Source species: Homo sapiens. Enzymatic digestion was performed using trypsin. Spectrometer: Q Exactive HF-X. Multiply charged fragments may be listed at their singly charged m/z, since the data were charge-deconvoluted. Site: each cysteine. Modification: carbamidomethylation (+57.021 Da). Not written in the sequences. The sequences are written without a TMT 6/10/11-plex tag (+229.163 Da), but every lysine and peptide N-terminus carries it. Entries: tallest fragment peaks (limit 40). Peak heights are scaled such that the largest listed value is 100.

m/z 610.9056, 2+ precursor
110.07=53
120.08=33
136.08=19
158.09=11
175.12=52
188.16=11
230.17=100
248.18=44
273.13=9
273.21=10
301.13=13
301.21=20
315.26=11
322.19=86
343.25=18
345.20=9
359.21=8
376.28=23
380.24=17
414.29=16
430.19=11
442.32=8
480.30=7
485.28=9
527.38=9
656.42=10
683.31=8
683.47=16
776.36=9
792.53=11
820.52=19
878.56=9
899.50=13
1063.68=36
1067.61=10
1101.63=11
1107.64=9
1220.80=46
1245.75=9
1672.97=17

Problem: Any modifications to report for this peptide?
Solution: None.

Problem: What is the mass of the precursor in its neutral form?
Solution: It is 1219.797 Da, since (m/z − 1.00728) × 2 gives that value.

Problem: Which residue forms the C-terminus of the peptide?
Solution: Arginine, i.e. R.

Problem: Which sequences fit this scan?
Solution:
* LVIAGHLLR [near certain]

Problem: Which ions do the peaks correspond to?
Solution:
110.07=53 [imm H]
120.08=33 [none]
136.08=19 [none]
158.09=11 [y1-NH3]
175.12=52 [y1]
188.16=11 [none]
230.17=100 [cleaved tag]
248.18=44 [none]
273.13=9 [none]
273.21=10 [none]
301.13=13 [none]
301.21=20 [none]
315.26=11 [a1]
322.19=86 [none]
343.25=18 [b1]
345.20=9 [none]
359.21=8 [none]
376.28=23 [none]
380.24=17 [none]
414.29=16 [none]
430.19=11 [none]
442.32=8 [b2]
480.30=7 [none]
485.28=9 [none]
527.38=9 [none]
656.42=10 [none]
683.31=8 [none]
683.47=16 [b5]
776.36=9 [none]
792.53=11 [a6]
820.52=19 [b6]
878.56=9 [y8]
899.50=13 [none]
1063.68=36 [none]
1067.61=10 [none]
1101.63=11 [none]
1107.64=9 [none]
1220.80=46 [p]
1245.75=9 [none]
1672.97=17 [none]